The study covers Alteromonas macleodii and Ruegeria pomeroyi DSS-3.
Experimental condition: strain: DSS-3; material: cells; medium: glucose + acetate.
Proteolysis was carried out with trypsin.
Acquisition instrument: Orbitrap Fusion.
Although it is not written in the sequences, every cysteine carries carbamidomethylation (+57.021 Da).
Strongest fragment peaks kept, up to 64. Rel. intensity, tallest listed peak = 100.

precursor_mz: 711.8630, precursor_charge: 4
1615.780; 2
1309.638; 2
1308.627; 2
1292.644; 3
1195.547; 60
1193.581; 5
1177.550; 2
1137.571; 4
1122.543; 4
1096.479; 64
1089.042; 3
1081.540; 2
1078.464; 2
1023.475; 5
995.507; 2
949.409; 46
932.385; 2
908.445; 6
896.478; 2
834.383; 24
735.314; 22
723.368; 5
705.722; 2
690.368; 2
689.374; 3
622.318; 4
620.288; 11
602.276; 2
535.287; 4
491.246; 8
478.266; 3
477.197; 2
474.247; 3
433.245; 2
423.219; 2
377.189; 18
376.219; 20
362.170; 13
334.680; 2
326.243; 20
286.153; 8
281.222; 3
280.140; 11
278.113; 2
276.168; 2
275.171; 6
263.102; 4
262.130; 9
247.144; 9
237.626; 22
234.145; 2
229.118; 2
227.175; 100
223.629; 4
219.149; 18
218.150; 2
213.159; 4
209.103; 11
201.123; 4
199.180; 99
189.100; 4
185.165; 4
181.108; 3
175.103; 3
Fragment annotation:
* 237.626 = b(5)++
* 377.189 = b(4)
* 209.103 = b(2)
* 280.140 = b(3)
* 262.130 = b(3)-H2O
* 286.153 = b(6)++
* 908.445 = y(9)
* 1193.581 = y(12)
* 1023.475 = y(10)
* 723.368 = y(7)
* 622.318 = y(6)
* 1137.571 = y(21)++
* 535.287 = y(5)
* 1122.543 = y(11)
* 189.100 = b(4)++
* 1089.042 = y(20)++
* 478.266 = y(4)
* 181.108 = a(2)
* 474.247 = b(5)
* 1292.644 = y(13)
* 334.680 = b(7)++
* 234.145 = y(2)
* 1615.780 = y(15)
Peptide call: HAAPPPPPVEHVWHVAVDGQTSGPFSK
Posterior probability: 99%
Mods: none
Molecular formula: C131H190N36O36
Monoisotopic mass: 2843.4143 Da
Intensity explained: 20%
Backbone bonds with an ion: 17 of 26
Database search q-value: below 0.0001
Protein: Antifreeze protein, type I (SPO2988, Q5LP62)
Order not fixed by the main ion series: H1-A2, P8-V12, W13-H14, G19-Q20, P24-F25, S26-K27